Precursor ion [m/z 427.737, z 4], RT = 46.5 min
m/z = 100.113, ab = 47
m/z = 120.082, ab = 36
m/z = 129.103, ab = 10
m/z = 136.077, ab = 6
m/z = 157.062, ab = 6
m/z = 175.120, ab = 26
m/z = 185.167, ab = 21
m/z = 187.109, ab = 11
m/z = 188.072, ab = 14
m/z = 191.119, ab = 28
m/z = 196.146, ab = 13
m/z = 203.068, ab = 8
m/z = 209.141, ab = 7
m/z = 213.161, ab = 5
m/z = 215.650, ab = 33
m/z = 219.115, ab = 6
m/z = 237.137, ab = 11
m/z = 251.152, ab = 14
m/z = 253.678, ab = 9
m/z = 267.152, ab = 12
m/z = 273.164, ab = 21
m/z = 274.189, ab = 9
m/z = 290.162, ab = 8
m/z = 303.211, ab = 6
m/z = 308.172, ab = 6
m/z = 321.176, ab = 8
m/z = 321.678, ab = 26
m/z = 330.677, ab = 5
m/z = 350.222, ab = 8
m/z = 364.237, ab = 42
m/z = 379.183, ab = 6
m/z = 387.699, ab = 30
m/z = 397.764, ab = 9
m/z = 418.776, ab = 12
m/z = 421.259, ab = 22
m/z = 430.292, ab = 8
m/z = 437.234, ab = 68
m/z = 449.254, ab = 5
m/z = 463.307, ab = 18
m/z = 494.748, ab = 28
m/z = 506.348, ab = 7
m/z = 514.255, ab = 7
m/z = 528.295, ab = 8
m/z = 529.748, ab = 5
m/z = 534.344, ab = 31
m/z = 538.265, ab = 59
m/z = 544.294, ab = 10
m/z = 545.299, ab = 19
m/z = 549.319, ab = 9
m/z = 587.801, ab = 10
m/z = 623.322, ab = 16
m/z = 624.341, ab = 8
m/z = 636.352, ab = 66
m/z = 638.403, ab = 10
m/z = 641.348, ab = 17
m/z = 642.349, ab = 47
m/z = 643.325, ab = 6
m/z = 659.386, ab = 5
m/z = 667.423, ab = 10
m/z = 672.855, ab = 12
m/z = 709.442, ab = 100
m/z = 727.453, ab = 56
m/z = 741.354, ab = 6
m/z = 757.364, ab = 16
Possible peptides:
1. LLHVAVSDVNDDVRR - 0.99
Formula: C72H122N24O24; Monoisotopic mass: 1706.9064 Da; Matched intensity: 40%; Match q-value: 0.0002; Organism: Homo sapiens; Measured neutral mass: 1706.919 Da; Order not shown by the fragments: L1-H3, V13-R14
Assigned peaks:
- y1, 175.120
- y3, 430.292
- y3++, 215.650
- y4++, 273.164
- y5++, 330.677
- y6++, 387.699
- y7++, 437.234
- y8++, 494.748
- y9++, 538.265
- y10++, 587.801
- y11++, 623.322
- y12++, 672.855
- b3, 364.237
- b4, 463.307
- b5, 534.344
- y4-NH3, 528.295
- y5-NH3, 643.325
- y6-NH3, 757.364
- y6-NH3++, 379.183
- y9-NH3++, 529.748
- a5, 506.348
- internal-HVA, 308.172
- internal-LHV, 350.222
- internal-LHVA, 421.259

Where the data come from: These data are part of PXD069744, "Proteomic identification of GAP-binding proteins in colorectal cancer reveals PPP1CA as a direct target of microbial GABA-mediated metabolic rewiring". This sample is of Homo sapiens origin. Conditions of this sample: strain: RKO; material: cell lysate; health: colorectal cancer; treatment: glyceraldehyde 3-phosphate. The peptides result from digestion with trypsin. Spectra were acquired by HCD fragmentation; the instrument was Orbitrap Fusion Lumos.